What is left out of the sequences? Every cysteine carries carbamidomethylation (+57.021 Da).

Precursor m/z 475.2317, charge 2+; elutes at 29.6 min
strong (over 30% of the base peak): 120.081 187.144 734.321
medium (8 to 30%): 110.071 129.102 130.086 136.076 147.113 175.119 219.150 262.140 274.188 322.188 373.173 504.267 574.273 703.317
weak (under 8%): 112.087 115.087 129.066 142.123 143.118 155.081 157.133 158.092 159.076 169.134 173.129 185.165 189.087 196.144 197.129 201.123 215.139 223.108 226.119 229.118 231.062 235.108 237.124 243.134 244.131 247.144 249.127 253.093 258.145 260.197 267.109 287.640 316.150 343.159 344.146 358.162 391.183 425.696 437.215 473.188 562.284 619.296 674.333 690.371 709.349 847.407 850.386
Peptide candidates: {"VFEHDFR": 0.98}
PTMs: none
Calculated mass: 948.4454 Da
Precursor error: +3.7 ppm
Backbone bonds with an ion: 6 of 6
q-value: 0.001
Source protein: Versican core protein (VCAN, G1SHX8)
Location: 3309-3315
Peak annotations: 120.081 imm(F); 322.188 y(2); 110.071 imm(H); 175.119 y(1); 703.317 y(5); 219.150 a(2); 574.273 y(4); 287.640 y(4)++; 850.386 y(6); 437.215 y(3); 343.159 y(5)-H2O++; 158.092 y(1)-NH3; 425.696 y(6)++; 112.087 imm(R-NH3); 247.144 b(2)
Likely also present: TIDDLEDK (2+, m/z 474.73): 147.113 y(1); 215.139 b(2); 262.140 y(2); 391.183 y(3); 504.267 y(4); 619.296 y(5); 734.321 y(6); 847.407 y(7)

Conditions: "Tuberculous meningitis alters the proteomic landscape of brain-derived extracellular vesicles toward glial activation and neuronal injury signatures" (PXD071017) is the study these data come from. The biological material was derived from Oryctolagus cuniculus. The protease here was trypsin. Recorded on Orbitrap Exploris 240.